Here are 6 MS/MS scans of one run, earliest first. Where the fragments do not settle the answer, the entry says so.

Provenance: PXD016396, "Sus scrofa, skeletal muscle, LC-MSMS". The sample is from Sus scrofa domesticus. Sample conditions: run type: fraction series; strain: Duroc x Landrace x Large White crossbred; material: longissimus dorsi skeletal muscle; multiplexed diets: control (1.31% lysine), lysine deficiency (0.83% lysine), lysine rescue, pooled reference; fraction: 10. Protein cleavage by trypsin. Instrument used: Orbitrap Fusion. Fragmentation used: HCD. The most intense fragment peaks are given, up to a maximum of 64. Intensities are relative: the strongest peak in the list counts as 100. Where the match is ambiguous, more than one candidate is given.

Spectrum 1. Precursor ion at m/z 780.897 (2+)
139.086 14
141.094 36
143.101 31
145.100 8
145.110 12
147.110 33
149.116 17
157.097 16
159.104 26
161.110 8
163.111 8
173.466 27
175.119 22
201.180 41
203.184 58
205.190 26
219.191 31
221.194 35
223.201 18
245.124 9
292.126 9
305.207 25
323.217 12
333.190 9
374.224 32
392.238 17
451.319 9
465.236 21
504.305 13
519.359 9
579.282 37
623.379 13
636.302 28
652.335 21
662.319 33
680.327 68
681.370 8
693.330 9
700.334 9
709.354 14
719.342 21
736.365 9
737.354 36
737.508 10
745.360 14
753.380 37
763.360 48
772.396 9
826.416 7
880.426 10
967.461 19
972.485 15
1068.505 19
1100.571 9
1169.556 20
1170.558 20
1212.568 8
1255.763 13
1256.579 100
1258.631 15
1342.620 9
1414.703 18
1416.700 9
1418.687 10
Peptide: [+304.2054]-STTSYQQQASR 0.90
Theoretical neutral mass: 1559.7847 Da
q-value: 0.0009
Assigned peaks:
m/z 175.119: y1
m/z 245.124: y2-NH3
m/z 333.190: y3
m/z 392.238: b1
m/z 681.370: b4
m/z 700.334: y6-NH3
m/z 772.396: prec-NH3^2
m/z 826.416: b5-H2O
m/z 880.426: y7
m/z 967.461: y8
m/z 972.485: b6
m/z 1068.505: y9
m/z 1100.571: b7
m/z 1169.556: y10
m/z 1170.558: y10 isotope

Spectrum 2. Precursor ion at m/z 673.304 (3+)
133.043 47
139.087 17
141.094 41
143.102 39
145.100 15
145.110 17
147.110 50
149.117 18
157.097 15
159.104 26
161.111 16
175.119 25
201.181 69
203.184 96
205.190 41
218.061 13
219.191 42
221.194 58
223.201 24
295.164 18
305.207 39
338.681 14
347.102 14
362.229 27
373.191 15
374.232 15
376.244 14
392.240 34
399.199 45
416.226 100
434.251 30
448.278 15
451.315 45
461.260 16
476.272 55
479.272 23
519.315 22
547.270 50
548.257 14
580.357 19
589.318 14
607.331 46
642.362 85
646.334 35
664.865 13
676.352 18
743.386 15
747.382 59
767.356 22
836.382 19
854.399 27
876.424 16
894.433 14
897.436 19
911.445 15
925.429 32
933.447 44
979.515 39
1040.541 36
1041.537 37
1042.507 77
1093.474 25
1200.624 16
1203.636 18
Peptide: [+304.2054]-SSQC[+57.0215]SAC[+57.0215]GETVMPGSR 0.99
Theoretical neutral mass: 2016.8970 Da
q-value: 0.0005
Assigned peaks:
m/z 133.043: immonium C(cam)
m/z 175.119: y1
m/z 347.102: C[+57.0215]GE internal
m/z 392.240: b1
m/z 399.199: y4-NH3
m/z 416.226: y4
m/z 461.260: b2-H2O
m/z 479.272: b2
m/z 547.270: y5
m/z 589.318: b3-H2O
m/z 607.331: b3
m/z 646.334: y6
m/z 747.382: y7
m/z 767.356: b4
m/z 836.382: b5-H2O
m/z 854.399: b5
m/z 876.424: y8
m/z 897.436: a6
m/z 925.429: b6
m/z 933.447: y9
m/z 1093.474: y10

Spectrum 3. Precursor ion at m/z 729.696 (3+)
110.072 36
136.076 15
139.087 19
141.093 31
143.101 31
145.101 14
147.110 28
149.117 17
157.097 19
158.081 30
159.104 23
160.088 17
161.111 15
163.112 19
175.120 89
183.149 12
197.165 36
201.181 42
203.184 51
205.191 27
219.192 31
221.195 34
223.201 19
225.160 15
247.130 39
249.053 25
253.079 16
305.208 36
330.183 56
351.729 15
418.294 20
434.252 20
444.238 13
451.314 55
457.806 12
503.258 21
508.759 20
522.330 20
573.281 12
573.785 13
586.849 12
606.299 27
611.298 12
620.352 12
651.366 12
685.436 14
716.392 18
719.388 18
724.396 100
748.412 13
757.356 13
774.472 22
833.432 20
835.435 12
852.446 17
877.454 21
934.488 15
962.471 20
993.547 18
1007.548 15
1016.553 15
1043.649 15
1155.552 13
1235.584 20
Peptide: [+304.2054]-EGDLNEMEIQLNHANR 0.99
Theoretical neutral mass: 2186.0693 Da
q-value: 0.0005
Assigned peaks:
m/z 110.072: immonium H
m/z 175.120: y1
m/z 434.252: b1
m/z 606.299: b3
m/z 611.298: y5
m/z 719.388: b4
m/z 724.396: y6
m/z 833.432: b5
m/z 852.446: y7
m/z 962.471: b6

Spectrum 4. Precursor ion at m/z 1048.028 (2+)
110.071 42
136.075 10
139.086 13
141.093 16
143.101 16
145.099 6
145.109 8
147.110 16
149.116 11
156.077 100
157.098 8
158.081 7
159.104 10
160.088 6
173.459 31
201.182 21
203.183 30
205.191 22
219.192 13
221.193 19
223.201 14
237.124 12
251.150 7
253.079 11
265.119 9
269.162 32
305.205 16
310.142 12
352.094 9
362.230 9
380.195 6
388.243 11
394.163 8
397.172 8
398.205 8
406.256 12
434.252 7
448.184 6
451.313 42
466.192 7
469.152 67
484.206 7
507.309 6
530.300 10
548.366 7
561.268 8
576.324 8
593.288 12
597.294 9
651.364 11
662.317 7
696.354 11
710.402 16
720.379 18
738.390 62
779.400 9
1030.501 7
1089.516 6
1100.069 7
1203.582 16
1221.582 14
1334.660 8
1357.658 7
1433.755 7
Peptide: [+304.2054]-TTSGSPPDSSLVTYELH 0.99
Theoretical neutral mass: 2094.0424 Da
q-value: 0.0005
Protein's organism: Sus scrofa
Assigned peaks:
m/z 110.071: immonium H
m/z 136.075: immonium Y
m/z 156.077: y1
m/z 251.150: y2-H2O
m/z 269.162: y2
m/z 310.142: PPD internal
m/z 380.195: y3-H2O
m/z 394.163: TYE internal
m/z 397.172: SPPD internal
m/z 398.205: y3
m/z 406.256: b1
m/z 484.206: PPDSS internal
m/z 507.309: b2
m/z 561.268: y4
m/z 576.324: b3-H2O
m/z 651.364: b4
m/z 662.317: y5
m/z 710.402: a5
m/z 720.379: b5-H2O
m/z 738.390: b5
m/z 1030.501: y9-H2O
m/z 1203.582: b10-H2O
m/z 1221.582: b10
m/z 1334.660: b11
m/z 1357.658: y12
m/z 1433.755: b12

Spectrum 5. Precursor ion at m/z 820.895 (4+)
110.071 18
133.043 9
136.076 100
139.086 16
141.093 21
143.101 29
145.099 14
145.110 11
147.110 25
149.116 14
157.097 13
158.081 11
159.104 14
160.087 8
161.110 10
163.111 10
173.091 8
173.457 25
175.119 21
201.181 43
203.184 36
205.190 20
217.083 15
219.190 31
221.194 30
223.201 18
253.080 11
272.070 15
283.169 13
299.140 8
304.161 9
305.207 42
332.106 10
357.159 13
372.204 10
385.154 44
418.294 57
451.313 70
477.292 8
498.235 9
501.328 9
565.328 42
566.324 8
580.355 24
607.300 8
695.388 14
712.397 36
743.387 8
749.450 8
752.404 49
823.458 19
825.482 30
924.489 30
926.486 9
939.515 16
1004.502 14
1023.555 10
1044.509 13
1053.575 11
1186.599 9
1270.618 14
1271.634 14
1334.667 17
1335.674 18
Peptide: [+304.2054]-IM[+15.9949]FINNC[+57.0215]GLTDDSEYYVTAGDEK[+304.2054] isolated at M+1 0.99
Theoretical neutral mass: 3278.5573 Da
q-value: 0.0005
Assigned peaks:
m/z 133.043: immonium C(cam)
m/z 136.076: immonium Y
m/z 332.106: TDD internal
m/z 418.294: b1
m/z 451.313: y1
m/z 501.328: b2-CH4SO
m/z 565.328: b2
m/z 580.355: y2
m/z 695.388: y3
m/z 712.397: b3
m/z 752.404: y4
m/z 825.482: b4
m/z 924.489: y6
m/z 939.515: b5
m/z 1023.555: y7
m/z 1053.575: b6
m/z 1270.618: b8

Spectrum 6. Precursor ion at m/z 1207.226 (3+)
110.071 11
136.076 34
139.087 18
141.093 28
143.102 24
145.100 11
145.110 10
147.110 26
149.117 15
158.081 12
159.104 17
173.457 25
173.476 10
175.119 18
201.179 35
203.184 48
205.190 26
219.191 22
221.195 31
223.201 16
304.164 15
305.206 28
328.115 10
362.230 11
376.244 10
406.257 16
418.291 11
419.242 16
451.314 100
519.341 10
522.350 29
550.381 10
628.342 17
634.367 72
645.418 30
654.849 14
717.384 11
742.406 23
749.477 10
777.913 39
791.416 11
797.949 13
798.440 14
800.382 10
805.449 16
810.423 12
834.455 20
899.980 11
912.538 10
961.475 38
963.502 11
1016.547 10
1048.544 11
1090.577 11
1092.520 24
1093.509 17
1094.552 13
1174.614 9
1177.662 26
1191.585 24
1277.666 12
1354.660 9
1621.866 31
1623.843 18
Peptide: [+304.2054]-TLDPDDMVYC[+57.0215]GTYDNALDNDNYNLAK[+304.2054] isolated at M+1 0.60; [+304.2054]-TLDPDDMVYC[+57.0215]GTYDN[+0.9840]ALDNDNYNLAK[+304.2054] 0.15; [+304.2054]-TLDPDDMVYC[+57.0215]GTYDNALDNDN[+0.9840]YNLAK[+304.2054] 0.10; [+304.2054]-TLDPDDMVYC[+57.0215]GTYDNALDN[+0.9840]DNYNLAK[+304.2054] 0.10
The extra dalton could be deamidation or an isotope peak.
Assigned peaks (first sequence):
m/z 136.076: immonium Y
m/z 406.257: b1
m/z 451.314: y1
m/z 519.341: b2
m/z 522.350: y2
m/z 628.342: y8^2
m/z 634.367: b3
m/z 749.477: y4
m/z 777.913: y11^2
m/z 912.538: y5
m/z 961.475: b6
m/z 1092.520: b7
m/z 1191.585: b8
m/z 1354.660: b9